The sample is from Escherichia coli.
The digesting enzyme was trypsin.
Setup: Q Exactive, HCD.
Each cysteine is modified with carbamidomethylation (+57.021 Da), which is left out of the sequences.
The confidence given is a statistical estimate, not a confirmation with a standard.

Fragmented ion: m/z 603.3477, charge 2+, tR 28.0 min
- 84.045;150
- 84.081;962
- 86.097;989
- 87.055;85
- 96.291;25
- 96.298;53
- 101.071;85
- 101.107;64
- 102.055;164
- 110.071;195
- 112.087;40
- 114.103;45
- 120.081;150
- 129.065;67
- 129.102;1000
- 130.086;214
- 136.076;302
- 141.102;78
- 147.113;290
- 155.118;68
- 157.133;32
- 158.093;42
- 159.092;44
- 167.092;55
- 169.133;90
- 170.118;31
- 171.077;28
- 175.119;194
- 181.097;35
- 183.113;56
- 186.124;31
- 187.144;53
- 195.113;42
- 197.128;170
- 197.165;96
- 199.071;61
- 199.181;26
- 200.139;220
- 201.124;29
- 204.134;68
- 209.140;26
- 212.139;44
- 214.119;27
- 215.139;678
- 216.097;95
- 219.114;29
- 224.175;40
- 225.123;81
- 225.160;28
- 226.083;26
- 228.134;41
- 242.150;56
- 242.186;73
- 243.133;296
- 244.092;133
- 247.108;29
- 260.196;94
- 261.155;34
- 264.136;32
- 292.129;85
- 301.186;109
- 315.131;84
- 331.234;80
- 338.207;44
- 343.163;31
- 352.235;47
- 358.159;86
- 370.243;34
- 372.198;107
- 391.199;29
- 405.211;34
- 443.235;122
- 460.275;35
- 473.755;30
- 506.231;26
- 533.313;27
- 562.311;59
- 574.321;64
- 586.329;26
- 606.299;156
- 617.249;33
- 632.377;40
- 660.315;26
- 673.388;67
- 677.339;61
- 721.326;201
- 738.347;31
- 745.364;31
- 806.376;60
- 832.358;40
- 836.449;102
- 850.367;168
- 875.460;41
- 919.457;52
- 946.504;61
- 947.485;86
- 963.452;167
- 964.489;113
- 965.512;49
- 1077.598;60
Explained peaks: 129.102 (y1-H2O), 86.097 (L/I immonium), 84.081 (K-NH3 immonium), 136.076 (Y immonium), 147.113 (y1), 130.086 (y1-NH3), 102.055 (E immonium), 84.045 (E-H2O immonium), 836.449 (y7), 260.196 (y2), 947.485 (y8-NH3), 87.055 (N immonium), 101.071 (Q immonium), 315.131 (internal-NEA), 331.234 (y3), 242.186 (b2), 673.388 (y6), 101.107 (a1), 574.321 (y5), 946.504 (b8), 1077.598 (y9), 352.235 (b3-H2O), 875.460 (b7), 224.175 (b2-H2O), 632.377 (b5), 460.275 (y4), 405.211 (internal-LQY), 370.243 (b3), 343.163 (internal-VNE), 473.755 (b8^2+), 391.199 (internal-QYV), 225.160 (b2-NH3), 533.313 (b4)
Likeliest peptide: KLQYVNEALK
Confidence: 0.99
Elemental formula: C55H92N14O16; Calculated monoisotopic mass: 1204.6816 Da; Share of listed intensity explained: 49%; Cleavages seen: 9 of 9; Precursor neutral mass: 1204.681 Da